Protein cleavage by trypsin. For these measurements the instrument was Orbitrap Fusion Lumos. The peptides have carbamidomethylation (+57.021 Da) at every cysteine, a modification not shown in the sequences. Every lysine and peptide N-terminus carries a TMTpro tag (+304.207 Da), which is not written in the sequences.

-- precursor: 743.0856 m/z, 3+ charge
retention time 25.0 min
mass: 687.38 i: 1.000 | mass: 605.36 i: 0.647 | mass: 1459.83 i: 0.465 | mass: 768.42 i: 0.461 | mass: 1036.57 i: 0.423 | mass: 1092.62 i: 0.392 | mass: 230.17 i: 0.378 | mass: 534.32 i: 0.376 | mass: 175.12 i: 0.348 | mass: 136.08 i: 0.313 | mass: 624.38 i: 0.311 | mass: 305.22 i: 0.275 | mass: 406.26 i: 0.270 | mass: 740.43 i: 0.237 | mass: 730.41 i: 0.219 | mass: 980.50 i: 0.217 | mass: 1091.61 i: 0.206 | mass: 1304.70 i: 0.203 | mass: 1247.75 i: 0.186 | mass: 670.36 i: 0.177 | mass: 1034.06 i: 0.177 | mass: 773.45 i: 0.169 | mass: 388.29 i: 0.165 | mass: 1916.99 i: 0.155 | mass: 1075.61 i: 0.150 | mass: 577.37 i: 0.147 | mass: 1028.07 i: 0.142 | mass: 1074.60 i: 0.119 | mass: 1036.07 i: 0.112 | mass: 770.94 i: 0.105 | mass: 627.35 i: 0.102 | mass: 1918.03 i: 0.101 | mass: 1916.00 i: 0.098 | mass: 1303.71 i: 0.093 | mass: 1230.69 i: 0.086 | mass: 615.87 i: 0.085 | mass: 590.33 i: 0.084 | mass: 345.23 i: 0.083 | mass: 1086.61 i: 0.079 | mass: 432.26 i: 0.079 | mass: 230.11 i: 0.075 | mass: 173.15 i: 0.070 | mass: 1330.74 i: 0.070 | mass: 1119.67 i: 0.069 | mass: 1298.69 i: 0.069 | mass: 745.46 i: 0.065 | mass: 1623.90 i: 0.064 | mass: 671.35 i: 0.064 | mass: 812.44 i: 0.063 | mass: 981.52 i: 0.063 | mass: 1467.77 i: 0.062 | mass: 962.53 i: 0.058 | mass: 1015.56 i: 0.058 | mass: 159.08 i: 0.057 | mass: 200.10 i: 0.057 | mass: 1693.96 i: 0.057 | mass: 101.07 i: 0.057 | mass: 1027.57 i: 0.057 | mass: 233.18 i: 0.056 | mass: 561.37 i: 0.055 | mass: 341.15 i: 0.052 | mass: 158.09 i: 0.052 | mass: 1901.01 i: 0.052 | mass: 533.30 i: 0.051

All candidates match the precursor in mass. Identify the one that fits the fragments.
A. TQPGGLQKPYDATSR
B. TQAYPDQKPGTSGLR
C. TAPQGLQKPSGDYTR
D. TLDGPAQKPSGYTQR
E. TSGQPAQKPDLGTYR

B.

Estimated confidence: near certain, 99%
What each peak is: 101.07 imm Q | 136.08 imm Y | 158.09 y(1)-NH3+ | 159.08 GT internal | 175.12 y(1)+ | 200.10 QA internal | 305.22 intact tag | 341.15 PDQ internal | 345.23 y(3)+ | 406.26 b(1)+ | 432.26 y(4)+ | 533.30 y(5)+ | 534.32 b(2)+ | 561.37 QK internal | 577.37 a(3)+ | 590.33 y(6)+ | 605.36 b(3)+ | 615.87 y(9)-NH3++ | 624.38 y(9)++ | 670.36 y(7)-NH3+ | 687.38 y(7)+ | 730.41 y(11)++ | 740.43 a(4)+ | 768.42 b(4)+ | 770.94 b(8)++ | 773.45 PDQK internal | 980.50 b(6)+ | 1247.75 y(9)+ | 1459.83 y(11)+